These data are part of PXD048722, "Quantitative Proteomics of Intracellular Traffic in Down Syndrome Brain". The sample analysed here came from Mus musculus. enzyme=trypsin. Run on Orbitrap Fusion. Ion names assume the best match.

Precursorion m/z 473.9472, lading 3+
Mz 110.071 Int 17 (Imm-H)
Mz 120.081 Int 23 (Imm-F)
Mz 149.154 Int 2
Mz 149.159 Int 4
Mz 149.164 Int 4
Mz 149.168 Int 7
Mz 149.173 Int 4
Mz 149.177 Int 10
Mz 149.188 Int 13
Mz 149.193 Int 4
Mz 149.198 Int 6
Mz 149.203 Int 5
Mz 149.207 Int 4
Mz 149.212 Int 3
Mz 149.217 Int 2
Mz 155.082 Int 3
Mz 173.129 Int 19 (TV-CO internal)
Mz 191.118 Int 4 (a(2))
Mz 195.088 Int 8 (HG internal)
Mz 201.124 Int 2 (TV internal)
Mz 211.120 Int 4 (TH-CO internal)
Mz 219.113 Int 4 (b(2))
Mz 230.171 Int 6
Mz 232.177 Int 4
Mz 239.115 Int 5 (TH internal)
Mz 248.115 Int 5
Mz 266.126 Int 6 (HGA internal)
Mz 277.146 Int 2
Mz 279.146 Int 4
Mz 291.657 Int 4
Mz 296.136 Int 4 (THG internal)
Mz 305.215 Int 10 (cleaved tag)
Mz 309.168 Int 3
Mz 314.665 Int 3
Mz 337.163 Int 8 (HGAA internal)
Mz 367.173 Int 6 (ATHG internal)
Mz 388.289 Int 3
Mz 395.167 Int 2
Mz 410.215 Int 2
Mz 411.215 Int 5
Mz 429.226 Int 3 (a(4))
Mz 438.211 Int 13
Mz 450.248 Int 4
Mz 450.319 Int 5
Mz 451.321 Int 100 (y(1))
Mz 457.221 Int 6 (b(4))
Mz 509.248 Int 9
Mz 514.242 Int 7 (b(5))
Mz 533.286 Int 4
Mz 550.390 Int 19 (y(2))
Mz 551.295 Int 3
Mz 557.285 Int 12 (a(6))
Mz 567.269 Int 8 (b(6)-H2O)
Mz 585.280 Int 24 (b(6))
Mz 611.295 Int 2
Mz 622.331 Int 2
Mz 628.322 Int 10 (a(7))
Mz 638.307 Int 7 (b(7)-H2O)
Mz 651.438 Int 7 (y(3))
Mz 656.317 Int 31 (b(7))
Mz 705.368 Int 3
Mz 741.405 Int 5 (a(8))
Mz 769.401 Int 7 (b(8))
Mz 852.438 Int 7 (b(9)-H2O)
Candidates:
1. FATHGAALTVK[TMTpro]: 99%
Chemical formula: C59[13C]7H107N15[15N]2O17
Intensity explained: 70%
Protein's organism: Mus musculus
Residues whose order the peaks leave open: F1-A2, T3-H4